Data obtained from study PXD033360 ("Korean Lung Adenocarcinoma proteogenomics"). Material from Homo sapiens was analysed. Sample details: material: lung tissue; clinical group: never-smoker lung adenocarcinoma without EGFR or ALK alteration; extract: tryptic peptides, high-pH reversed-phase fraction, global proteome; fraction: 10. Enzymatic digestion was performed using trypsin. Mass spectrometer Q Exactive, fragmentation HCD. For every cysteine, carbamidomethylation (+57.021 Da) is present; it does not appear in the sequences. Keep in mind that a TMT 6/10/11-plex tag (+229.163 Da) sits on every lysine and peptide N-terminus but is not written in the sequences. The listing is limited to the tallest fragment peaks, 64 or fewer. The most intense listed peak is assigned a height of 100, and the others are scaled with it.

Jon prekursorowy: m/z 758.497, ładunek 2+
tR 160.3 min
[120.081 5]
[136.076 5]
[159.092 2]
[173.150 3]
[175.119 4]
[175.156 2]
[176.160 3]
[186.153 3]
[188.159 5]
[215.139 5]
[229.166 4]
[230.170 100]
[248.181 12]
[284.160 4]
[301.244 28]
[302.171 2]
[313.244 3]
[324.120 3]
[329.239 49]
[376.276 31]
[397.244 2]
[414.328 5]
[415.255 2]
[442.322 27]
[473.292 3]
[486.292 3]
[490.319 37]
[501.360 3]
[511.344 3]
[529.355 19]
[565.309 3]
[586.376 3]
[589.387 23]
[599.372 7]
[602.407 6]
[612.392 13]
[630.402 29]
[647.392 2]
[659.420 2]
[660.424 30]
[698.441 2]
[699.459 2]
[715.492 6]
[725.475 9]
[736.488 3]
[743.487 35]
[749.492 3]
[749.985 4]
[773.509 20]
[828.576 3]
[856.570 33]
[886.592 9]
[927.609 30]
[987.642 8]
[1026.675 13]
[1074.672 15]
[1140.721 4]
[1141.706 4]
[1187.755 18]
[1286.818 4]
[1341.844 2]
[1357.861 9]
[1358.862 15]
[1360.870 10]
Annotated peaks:
y1 +K	376.276
y2 +N	490.319
y3 +V	589.387
y4 +A	660.424
y5 +L	773.509
y6 +L	886.592
y7 +T	987.642
y8 +S	1074.672
y9 +L	1187.755
b1 +V	329.239
b2 +L	442.322
b3 +S	529.355
b4 +T	630.402
b5 +L	743.487
b6 +L	856.570
b7 +A	927.609
b8 +V	1026.675
b9 +N	1140.721
y2-NH3	473.292
b3-H2O	511.344
b4-H2O	612.392
b5-H2O	725.475
a1	301.244
a2	414.328
a3	501.360
a4	602.407
a5	715.492
a6	828.576
precursor-H2O 2+	749.492
precursor-NH3 2+	749.985
internal TL	215.139
internal LST-H2O	284.160
internal LST	302.171
internal LSTL	415.255
whole tag	230.170
Sequence: VLSTLLAVNK - 99%
Mods: only the fixed ones; Theoretical neutral mass: 1514.9802 Da; Intensity explained: 83%; Bond coverage: 9 of 9; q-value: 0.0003; Taxon: Homo sapiens; Precursor neutral mass: 1514.979 Da; Residues whose order the peaks leave open: none